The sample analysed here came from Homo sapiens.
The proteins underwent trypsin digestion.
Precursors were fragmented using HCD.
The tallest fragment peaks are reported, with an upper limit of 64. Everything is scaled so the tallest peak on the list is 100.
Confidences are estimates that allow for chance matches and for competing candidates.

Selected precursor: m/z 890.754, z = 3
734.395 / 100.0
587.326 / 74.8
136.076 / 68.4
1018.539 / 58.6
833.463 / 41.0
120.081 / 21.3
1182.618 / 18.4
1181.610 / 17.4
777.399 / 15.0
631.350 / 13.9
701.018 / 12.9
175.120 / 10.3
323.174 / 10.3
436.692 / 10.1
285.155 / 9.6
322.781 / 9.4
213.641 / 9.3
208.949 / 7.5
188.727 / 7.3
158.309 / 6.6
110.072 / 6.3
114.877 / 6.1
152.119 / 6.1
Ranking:
1. VSTAFVADSEGDFYYGGAVFGGQVAR - uncertain, 60%
2. none of these - uncertain, 40%
Neutral mass: 2669.240 Da
Annotated peaks: [(175.120, "y1"), (587.326, "y6"), (734.395, "y7"), (833.463, "y8"), (1018.539, "y11"), (1181.610, "y12"), (285.155, "internal GQV"), (120.081, "Imm-F"), (136.076, "Imm-Y"), (1182.618, "y12 13C")]